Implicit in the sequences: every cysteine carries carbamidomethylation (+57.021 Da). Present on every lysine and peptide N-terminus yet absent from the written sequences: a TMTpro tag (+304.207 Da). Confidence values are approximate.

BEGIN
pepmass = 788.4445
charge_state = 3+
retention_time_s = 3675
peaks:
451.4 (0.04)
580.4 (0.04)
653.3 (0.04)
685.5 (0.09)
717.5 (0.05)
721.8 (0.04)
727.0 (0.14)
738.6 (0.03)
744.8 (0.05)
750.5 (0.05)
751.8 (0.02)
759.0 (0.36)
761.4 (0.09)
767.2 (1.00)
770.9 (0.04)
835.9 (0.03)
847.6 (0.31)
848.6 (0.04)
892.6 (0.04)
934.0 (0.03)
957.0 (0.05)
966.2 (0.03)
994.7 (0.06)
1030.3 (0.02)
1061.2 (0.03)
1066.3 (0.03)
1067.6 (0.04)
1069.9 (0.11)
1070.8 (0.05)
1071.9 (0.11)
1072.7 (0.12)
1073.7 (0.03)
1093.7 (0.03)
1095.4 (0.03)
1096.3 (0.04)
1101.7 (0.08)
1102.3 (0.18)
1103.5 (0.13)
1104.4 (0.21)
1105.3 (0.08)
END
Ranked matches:
1) QNM(+15.99)ENKFPGLEK, probability 99%
Modified residues: oxidation on M3
Theoretical neutral mass: 2362.3137 Da
Precursor mass error: -0.8 ppm
Explained intensity: 28%
Bond coverage: 7 of 11
Source protein: Inositol polyphosphate 1-phosphatase (INPP1, P49441)
Residues: 63-74
Order not fixed by the main ion series: N2-E4, N5-K6, G9-L10
Peak labels: 759.0 -> b7++, 847.6 -> y5+, 685.5 -> b6++, 994.7 -> y6+, 750.5 -> y4+, 451.4 -> y1+, 770.9 -> y8++, 848.6 -> y5+ isotope, 580.4 -> y2+, 892.6 -> b10++, 966.2 -> y11++

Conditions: Species: Homo sapiens. Experimental condition: strain: HEK293T; material: cell lysate, soluble fraction after heating; treatment: thermal gradient 42-62 °C (PISA); fraction: 2. The proteins underwent trypsin digestion. Measured on Orbitrap Eclipse (CID). Fragments were measured at unit resolution, so match them within 0.5 m/z.